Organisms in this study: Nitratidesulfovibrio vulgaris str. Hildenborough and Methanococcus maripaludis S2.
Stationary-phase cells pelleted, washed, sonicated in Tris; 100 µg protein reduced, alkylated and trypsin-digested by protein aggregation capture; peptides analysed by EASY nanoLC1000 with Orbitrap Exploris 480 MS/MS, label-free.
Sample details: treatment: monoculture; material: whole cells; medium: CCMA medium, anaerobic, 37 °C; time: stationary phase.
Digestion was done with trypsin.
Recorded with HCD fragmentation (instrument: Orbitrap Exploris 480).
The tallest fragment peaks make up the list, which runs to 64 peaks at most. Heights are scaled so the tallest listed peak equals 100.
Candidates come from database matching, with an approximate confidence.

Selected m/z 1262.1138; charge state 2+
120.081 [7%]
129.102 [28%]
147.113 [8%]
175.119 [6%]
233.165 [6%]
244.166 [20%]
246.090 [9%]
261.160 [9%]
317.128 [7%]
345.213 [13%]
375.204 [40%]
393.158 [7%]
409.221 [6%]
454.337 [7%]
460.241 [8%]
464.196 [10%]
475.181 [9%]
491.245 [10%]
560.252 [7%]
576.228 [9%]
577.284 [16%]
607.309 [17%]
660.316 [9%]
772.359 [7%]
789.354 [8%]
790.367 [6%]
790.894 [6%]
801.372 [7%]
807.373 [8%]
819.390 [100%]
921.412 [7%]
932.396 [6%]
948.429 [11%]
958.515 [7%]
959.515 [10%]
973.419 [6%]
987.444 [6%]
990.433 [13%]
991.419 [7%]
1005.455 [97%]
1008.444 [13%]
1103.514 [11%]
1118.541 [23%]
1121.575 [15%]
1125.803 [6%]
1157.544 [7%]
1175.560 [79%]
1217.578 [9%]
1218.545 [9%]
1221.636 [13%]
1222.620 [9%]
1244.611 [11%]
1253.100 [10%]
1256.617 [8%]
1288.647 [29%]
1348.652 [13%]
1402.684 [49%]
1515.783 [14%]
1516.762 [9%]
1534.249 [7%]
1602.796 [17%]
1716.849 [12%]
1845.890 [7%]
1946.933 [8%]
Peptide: IFNMATENSINLGIGEPDFDTPK
Posterior probability: 99%
Calculated mass: 2522.1999 Da | Precursor mass error: +5.2 ppm | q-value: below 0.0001 | Protein match: Aminotransferase (MMP1072, Q6LYB9) | Measured neutral mass: 2522.213 Da | Order not fixed by the main ion series: I1-F2, M4-A5, P17-D18
Annotated peaks: [(819.390, "y7"), (1005.455, "y9"), (1175.560, "y11"), (1402.684, "y13"), (375.204, "b3"), (1288.647, "y12"), (129.102, "y1-H2O"), (1118.541, "y10"), (244.166, "y2"), (607.309, "y5"), (1602.796, "y15"), (577.284, "b5"), (1515.783, "y14"), (1008.444, "b9"), (990.433, "b9-H2O"), (345.213, "y3"), (1348.652, "b12"), (1716.849, "y16"), (1103.514, "b10-H2O"), (948.429, "y8"), (464.196, "internal FNMA"), (1253.100, "precursor-H2O²⁺"), (1217.578, "b11-H2O"), (475.181, "internal PDFD"), (660.316, "b6-H2O"), (1218.545, "b11-NH3"), (576.228, "internal PDFDT"), (261.160, "b2"), (246.090, "internal NM"), (807.373, "b7"), (460.241, "y4"), (789.354, "b7-H2O"), (147.113, "y1"), (1946.933, "y18"), (801.372, "y7-H2O"), (317.128, "internal NMA"), (1845.890, "y17"), (921.412, "b8"), (991.419, "b9-NH3"), (120.081, "immonium F"), (560.252, "b5-NH3"), (393.158, "internal FNM"), (1157.544, "y11-H2O"), (987.444, "y9-H2O"), (233.165, "a2")]